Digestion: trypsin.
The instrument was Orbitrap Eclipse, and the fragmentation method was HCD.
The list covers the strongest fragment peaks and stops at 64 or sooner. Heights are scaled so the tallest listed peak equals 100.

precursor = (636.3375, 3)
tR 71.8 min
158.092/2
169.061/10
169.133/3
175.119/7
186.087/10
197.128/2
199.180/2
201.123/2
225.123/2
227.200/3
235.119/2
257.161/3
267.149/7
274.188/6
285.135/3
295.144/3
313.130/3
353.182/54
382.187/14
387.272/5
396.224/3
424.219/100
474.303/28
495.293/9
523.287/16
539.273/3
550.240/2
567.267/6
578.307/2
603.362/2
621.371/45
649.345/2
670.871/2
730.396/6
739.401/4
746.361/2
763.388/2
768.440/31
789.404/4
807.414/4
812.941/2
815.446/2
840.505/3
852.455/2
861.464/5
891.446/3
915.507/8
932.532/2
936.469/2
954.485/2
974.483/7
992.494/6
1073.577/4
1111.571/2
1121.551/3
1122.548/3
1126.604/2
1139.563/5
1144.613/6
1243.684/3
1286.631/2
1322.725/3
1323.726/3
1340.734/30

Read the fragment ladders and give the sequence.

The precursor appears at m/z 636.3375 with charge 3+; its neutral mass is 1905.991 Da.

y ions, from the C-terminus, starting at water plus a proton (19.018):
y1 175.119: +156.101 = R
y2 274.188: +99.069 = V
y3 387.272: +113.084 = L/I
y4 474.303: +87.031 = S
y5 621.371: +147.068 = F
y6 768.440: +147.069 = F
y7 915.507: +147.067 = F
y9 1073.577: +158.070 = a gap that could be A + S, or G + T
y10 1144.613: +71.036 = A
y11 1243.684: +99.071 = V
y12 1340.734: +97.050 = P
What is left from the last y ion to MH+: 566.26 = a gap that this step does not resolve

b series (read from the N-terminus; start 1.007, a proton):
b2 186.087: +185.080 = a gap that could be A + N, or G + Q
b? 567.267: +381.180 = a gap that this step does not resolve
b? 763.388: +196.121 = a gap that could be P + V
b? 891.446: +128.058 = a gap that could be Q, or A + G
b? 992.494: +101.048 = T
b? 1139.563: +147.069 = F
b? 1286.631: +147.068 = F

From b 891.446, y 1073.577 and the neutral mass: 57.02 = G

These singly charged ions give only part of the sequence: <gap 185.080><gap 381.180>PVAGTFFFSLVR. L stands for leucine or isoleucine, which have the same mass.

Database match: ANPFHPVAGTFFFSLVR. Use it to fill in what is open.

185.080 Da is AN, whose residues add up to 185.080.
381.180 Da is PFH, whose residues add up to 381.180.
The peptide's calculated mass is 1905.989 Da.

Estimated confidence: confident
Peak assignments: y1 at 175.119, y2 at 274.188, y3 at 387.272, y4 at 474.303, y5 at 621.371, y6 at 768.440, y7 at 915.507, y9 at 1073.577, y10 at 1144.613, y11 at 1243.684, y12 at 1340.734, y12++ at 670.871, y13++ at 739.401, y14++ at 812.941, y15++ at 861.464, b2 at 186.087, b5 at 567.267, b7 at 763.388, b9 at 891.446, b10 at 992.494, b11 at 1139.563, b12 at 1286.631, y2-NH3 at 257.161, y5-H2O at 603.362, y10-H2O at 1126.604, y12-H2O at 1322.725, y13-H2O++ at 730.396, y15-H2O++ at 852.455, b2-NH3 at 169.061, b5-NH3 at 550.240, b7-NH3 at 746.361, b10-H2O at 974.483, b11-H2O at 1121.551, a2 at 158.092, a5 at 539.273, a11 at 1111.571, internal-PV-CO at 169.133, internal-PV at 197.128, internal-SL at 201.123, internal-HP at 235.119, internal-FF-CO at 267.149, internal-FH at 285.135, internal-FF at 295.144, internal-PFH at 382.187, internal-PFHPV at 578.307, internal-PFHPVA at 649.345, b11-H2O M+1 at 1122.548, y12-H2O M+1 at 1323.726